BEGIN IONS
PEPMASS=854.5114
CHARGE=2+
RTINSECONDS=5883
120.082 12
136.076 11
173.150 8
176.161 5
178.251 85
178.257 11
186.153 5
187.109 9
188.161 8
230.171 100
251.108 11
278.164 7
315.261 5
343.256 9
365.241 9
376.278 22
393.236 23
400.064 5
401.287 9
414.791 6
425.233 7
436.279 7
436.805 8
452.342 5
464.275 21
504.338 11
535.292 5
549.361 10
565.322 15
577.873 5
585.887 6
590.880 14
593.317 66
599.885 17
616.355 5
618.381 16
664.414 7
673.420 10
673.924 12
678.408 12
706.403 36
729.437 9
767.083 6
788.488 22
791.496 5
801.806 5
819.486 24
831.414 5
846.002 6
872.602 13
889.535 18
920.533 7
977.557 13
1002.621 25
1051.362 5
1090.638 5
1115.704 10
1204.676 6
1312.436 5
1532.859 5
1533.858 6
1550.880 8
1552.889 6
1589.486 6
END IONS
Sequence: [+229.1629]-YAEILTGLNQK[+229.1629] (confidence 99%)
Mods: a TMT 6/10/11-plex tag on the N-terminus and a TMT 6/10/11-plex tag on K11; Calculated mass: 1706.9973 Da; Precursor mass error: +6.4 ppm; Bonds covered: 10 of 10; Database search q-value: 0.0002; Taxon: Desulfitobacterium hafniense; Observed mass: 1707.008 Da; Residues whose order the peaks leave open: none
Fragment annotation:
376.278: y1
504.338: y2
618.381: y3
788.488: y5
889.535: y6
1002.621: y7
1115.704: y8
393.236: b1
464.275: b2
593.317: b3
706.403: b4
819.486: b5
920.533: b6
977.557: b7
1090.638: b8
1204.676: b9
365.241: a1
436.279: a2
565.322: a3
678.408: a4
791.496: a5
846.002: prec-NH3(2+)
136.076: imm. Y
230.171: tag ion

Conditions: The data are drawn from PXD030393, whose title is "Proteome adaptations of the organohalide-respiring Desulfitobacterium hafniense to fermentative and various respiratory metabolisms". Organism(s): Desulfitobacterium hafniense DCB-2. Conditions of this sample: strain: DCB-2; material: cells; extract: OFF-Gel peptide fraction; fraction: 07. Protein cleavage by trypsin. Spectra were recorded on Orbitrap Fusion Lumos using HCD fragmentation.